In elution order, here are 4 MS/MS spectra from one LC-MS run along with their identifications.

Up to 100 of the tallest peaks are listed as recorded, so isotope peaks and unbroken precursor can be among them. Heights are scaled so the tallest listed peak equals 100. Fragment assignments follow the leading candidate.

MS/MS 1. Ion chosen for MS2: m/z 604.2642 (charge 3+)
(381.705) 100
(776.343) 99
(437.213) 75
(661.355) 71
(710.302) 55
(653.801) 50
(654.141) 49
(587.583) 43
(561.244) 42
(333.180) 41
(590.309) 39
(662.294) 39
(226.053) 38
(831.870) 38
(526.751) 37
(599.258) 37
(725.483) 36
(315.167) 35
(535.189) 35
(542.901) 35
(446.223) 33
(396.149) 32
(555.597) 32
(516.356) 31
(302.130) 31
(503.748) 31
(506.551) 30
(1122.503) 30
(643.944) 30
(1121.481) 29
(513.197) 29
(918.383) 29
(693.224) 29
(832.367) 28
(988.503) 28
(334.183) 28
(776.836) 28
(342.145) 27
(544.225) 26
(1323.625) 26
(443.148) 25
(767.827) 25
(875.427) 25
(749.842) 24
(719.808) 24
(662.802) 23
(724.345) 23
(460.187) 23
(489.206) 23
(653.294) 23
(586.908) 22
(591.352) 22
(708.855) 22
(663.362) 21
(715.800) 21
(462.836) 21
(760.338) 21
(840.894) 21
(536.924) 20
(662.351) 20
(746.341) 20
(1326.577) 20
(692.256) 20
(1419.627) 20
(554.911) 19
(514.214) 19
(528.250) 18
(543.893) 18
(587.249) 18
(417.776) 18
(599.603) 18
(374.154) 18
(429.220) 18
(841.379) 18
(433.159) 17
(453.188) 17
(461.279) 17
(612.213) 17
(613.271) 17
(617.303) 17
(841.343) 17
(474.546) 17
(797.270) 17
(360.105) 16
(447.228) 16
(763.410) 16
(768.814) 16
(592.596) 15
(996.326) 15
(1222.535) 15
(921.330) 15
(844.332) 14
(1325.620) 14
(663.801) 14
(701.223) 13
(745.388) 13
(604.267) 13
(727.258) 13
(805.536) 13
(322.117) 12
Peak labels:
* 333.18 = y3 +EGK
* 461.28 = y4 +K
* 590.31 = y5 +E
* 661.36 = y6 +A
* 381.71 = y7++ +T
* 446.22 = y8++ +E
* 1121.48 = y10 +DD
* 561.24 = y10++
* 1222.54 = y11 +T
* 662.29 = y12++ +T
* 776.34 = y14++ +NN
* 374.15 = b3 +MQN
* 315.17 = y3-H2O
* 437.21 = y8-H2O++
* 653.29 = y12-H2O++
* 1419.63 = y13-H2O
* 710.30 = y13-H2O++
* 767.83 = y14-NH3++
* 831.87 = y15-NH3++
* 604.27 = prec+++
* 360.11 = internal DDE
* 433.16 = internal TTDD
* 832.37 = y15-NH3++ M+1
Sequence: MQNNTTDDETAEKEGK
Match probability: 99%
Next best: none close

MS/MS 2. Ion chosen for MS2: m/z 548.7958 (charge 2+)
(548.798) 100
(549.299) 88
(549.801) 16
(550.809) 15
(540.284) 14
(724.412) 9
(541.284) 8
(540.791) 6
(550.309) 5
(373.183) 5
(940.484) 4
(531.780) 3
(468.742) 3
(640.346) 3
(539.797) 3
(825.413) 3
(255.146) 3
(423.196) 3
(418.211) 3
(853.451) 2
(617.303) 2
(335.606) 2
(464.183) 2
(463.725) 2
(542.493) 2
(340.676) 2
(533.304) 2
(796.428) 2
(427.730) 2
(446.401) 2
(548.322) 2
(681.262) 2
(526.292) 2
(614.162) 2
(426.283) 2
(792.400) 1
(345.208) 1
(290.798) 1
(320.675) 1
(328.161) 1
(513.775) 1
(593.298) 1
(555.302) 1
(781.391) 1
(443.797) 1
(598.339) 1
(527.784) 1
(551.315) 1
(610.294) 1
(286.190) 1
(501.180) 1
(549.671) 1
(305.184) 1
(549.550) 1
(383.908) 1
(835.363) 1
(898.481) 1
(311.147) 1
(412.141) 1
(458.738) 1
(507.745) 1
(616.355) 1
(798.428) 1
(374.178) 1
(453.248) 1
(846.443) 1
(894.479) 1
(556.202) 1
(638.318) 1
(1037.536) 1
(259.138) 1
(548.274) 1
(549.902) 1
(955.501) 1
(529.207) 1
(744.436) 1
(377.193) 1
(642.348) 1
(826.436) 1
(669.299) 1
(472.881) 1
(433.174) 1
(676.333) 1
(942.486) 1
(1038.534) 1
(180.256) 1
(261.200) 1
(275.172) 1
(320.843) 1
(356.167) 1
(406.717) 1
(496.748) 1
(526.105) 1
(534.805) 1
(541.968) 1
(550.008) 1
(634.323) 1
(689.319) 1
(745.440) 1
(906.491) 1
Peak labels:
* 724.41 = y7
* 853.45 = y8 +E
* 940.48 = y9 +S
* 373.18 = b3 +RSE
* 640.35 = b6 +PAV
* 320.68 = b6++
* 825.41 = b8 +GQ
* 255.15 = y2-NH3
* 340.68 = b7-NH3++
* 539.80 = prec-H2O++
* 540.28 = prec-NH3++
* 548.80 = prec++
* 453.25 = internal PAVGQ
* 540.79 = prec-NH3++ M+1
* 549.30 = prec++ M+1
* 549.80 = prec++ M+2
Sequence: RSEPAVGQPR
Match probability: 98%
Next best: none close

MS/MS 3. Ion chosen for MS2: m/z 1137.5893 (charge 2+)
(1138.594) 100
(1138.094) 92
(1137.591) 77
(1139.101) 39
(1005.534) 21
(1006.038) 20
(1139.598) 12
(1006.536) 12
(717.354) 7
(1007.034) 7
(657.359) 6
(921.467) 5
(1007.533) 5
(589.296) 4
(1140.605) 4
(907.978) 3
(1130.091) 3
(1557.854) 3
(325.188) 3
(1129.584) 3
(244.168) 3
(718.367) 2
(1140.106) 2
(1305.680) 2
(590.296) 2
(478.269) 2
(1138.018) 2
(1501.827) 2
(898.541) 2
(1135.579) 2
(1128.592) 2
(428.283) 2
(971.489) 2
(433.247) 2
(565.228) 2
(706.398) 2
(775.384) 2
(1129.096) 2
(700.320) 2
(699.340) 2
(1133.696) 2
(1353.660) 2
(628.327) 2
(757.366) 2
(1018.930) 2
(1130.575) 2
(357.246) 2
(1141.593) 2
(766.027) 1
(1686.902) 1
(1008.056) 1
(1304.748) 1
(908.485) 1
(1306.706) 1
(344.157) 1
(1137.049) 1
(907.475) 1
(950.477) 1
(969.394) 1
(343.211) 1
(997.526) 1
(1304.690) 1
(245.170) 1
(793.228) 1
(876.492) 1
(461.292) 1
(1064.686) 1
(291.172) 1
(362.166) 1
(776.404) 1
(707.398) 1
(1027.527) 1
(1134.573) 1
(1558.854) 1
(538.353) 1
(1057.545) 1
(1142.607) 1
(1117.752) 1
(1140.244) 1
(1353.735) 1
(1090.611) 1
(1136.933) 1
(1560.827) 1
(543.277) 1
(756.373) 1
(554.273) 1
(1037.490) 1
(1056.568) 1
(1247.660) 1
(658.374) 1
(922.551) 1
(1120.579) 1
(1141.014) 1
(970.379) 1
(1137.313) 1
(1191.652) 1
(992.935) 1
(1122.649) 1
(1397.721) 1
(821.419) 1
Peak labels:
* 244.17 = y2 +PK
* 357.25 = y3 +I
* 428.28 = y4 +A
* 657.36 = y7 +GGD
* 921.47 = y9 +TY
* 1134.57 = y11 +NV
* 1247.66 = y12 +I
* 1304.69 = y13 +G
* 1557.85 = y16 +GPV
* 907.48 = y18++ +QQ
* 1005.53 = y20++ +PV
* 362.17 = b3 +YTP
* 589.30 = b5 +VQ
* 717.35 = b6 +Q
* 1027.53 = b10
* 1353.74 = b13 +INV
* 344.16 = b3-H2O
* 699.34 = b6-H2O
* 700.32 = b6-NH3
* 756.37 = b7-H2O
* 757.37 = b7-NH3
* 1128.59 = prec-H2O++
* 1137.59 = prec++
* 325.19 = internal PVQ
* 590.30 = b5 M+1
* 1006.04 = y20++ M+1
* 1006.54 = y20++ M+2
* 1007.03 = y20++ M+3
* 1129.10 = prec-H2O++ M+1
* 1138.09 = prec++ M+1
* 1138.59 = prec++ M+2
* 1139.10 = prec++ M+3
* 1558.85 = y16 M+1
Sequence: YTPVQQGPVGINVTYGGDAIPK
Match probability: 99%
Next best: none close

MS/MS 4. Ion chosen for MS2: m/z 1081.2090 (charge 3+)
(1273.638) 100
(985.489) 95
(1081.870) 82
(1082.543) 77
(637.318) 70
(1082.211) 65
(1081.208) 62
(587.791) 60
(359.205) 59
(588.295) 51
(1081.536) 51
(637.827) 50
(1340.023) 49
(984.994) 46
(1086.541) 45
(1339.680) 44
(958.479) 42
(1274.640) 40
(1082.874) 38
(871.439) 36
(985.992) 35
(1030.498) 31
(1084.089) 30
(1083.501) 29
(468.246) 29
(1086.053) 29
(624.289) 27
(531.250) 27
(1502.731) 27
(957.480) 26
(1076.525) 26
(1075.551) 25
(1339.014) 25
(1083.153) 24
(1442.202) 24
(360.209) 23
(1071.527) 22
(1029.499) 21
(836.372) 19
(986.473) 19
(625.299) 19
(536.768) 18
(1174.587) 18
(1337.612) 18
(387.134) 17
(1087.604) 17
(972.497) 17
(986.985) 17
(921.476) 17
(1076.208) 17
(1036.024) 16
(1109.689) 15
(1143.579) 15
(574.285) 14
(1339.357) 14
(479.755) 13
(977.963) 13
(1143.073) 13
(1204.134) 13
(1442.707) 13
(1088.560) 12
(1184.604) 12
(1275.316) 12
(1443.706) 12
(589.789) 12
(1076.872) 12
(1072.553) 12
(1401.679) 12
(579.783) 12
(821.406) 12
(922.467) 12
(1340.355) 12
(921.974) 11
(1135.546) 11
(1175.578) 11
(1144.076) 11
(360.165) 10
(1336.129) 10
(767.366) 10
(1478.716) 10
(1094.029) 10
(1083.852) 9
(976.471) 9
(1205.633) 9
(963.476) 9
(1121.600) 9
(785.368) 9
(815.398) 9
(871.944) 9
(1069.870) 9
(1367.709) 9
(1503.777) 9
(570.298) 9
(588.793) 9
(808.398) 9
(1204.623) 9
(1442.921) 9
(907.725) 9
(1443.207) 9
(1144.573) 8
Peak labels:
* 359.21 = y3 +SPR
* 957.48 = y8
* 1071.53 = y9 +N
* 1184.60 = y10 +I
* 984.99 = y17++
* 624.29 = b5
* 836.37 = b7 +PD
* 531.25 = b9++ +PQ
* 1174.59 = b10 +L
* 587.79 = b10++
* 1273.64 = b11 +V
* 637.32 = b11++
* 921.48 = b16++
* 1029.50 = b18++ +TD
* 1086.05 = b19++ +I
* 1143.07 = b20++ +N
* 1336.13 = b23++ +PEC(cam)
* 1442.20 = b25++ +LV
* 976.47 = y17-NH3++
* 963.48 = b17-NH3++
* 1075.55 = prec-NH3+++
* 1081.21 = prec+++
* 387.13 = internal PEC(cam)
* 468.25 = internal PEQI
* 360.21 = y3 M+1
* 588.30 = b10++ M+1
* 588.79 = b10++ M+2
* 921.97 = b16++ M+1
* 985.49 = y17++ M+1
* 985.99 = y17++ M+2
* 1081.54 = prec+++ M+1
* 1081.87 = prec+++ M+2
* 1082.21 = prec+++ M+3
* 1143.58 = b20++ M+1
* 1144.08 = b20++ M+2
* 1144.57 = b20++ M+3
* 1274.64 = b11 M+1
* 1442.71 = b25++ M+1
* 1443.21 = b25++ M+2
* 1443.71 = b25++ M+3
Sequence: MQHLNPDPQLVPEQITTDINPEC(cam)LVSPR
Match probability: 99%
Next best: none close

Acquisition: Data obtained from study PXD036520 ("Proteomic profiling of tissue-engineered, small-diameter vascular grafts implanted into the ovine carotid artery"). Material from Ovis aries was analysed. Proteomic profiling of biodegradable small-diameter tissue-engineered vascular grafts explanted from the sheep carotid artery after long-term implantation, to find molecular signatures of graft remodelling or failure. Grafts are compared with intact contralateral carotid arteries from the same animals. Digestion enzyme: trypsin. Acquisition was done on timsTOF Pro.